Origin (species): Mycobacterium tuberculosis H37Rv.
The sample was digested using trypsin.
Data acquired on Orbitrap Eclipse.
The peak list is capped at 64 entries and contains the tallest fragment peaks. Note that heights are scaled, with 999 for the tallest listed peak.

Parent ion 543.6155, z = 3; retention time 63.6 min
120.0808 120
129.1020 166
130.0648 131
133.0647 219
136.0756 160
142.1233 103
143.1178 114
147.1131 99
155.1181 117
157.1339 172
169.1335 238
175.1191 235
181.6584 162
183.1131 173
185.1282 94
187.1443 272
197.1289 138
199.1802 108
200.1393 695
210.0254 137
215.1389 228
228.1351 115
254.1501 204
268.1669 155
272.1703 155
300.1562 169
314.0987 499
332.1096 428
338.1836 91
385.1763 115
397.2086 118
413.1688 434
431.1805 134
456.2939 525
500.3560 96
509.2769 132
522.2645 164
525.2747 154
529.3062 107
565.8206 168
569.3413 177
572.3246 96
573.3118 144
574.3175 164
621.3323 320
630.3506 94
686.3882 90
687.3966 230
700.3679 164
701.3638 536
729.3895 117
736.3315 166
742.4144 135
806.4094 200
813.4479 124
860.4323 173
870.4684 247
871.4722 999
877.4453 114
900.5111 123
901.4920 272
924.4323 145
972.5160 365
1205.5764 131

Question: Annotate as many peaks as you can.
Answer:
m/z 200.1393: a2
m/z 701.3638: y13²⁺
m/z 621.3323: y5
m/z 806.4094: y7
m/z 860.4323: y8-NH3
m/z 129.1020: y1-H2O
m/z 522.2645: y4
m/z 742.4144: y7-CH4SO
m/z 1205.5764: y11
m/z 228.1351: b2
m/z 877.4453: y8
m/z 147.1131: y1

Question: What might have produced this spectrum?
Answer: {"NLPVAEQAGQVEM(+15.99)VK": "near certain"}
Probable second peptide in the scan: ITGIEDPALR (2+), giving y1 175.1191, b2 215.1389, y4 456.2939, y6 700.3679, y7 813.4479, y8 870.4684